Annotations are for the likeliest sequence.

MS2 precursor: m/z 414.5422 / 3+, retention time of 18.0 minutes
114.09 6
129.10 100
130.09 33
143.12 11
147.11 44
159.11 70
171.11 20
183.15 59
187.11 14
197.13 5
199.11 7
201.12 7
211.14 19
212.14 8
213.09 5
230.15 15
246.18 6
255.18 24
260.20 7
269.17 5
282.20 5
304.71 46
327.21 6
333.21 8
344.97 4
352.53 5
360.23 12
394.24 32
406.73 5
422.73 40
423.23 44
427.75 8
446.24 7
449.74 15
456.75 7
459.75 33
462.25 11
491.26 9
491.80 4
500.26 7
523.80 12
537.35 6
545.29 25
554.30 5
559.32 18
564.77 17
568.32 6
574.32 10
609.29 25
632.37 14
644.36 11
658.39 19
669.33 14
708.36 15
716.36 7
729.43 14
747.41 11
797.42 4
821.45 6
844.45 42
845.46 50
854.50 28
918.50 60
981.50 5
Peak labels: 129.10 = y1-H2O, 130.09 = y1-NH3, 147.11 = y1, 201.12 = a2, 260.20 = y2, 449.74 = y7 2+, 554.30 = y4, 564.77 = y9 2+, 669.33 = y5, 797.42 = y6
Sequence: LDDTKDYMLK
Certainty: fairly confident, 90%
Modifications: none; Mass error: +3.1 ppm; Intensity explained: 21%; Bond coverage: 7 of 9; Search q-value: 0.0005; Order not fixed by the main ion series: Y7-M8

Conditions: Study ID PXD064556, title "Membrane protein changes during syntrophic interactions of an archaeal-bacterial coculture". The study's record names Nitratidesulfovibrio vulgaris str. Hildenborough and Methanococcus maripaludis S2. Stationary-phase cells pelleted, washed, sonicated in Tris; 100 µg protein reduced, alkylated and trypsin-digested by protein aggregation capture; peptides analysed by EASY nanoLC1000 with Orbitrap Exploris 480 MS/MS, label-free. Recorded for this sample: treatment: monoculture; material: whole cells; medium: CCMA medium, anaerobic, 37 °C; time: stationary phase. Protein digestion was performed with trypsin. The measurements used Orbitrap Exploris 480 as the mass spectrometer and HCD for fragmentation.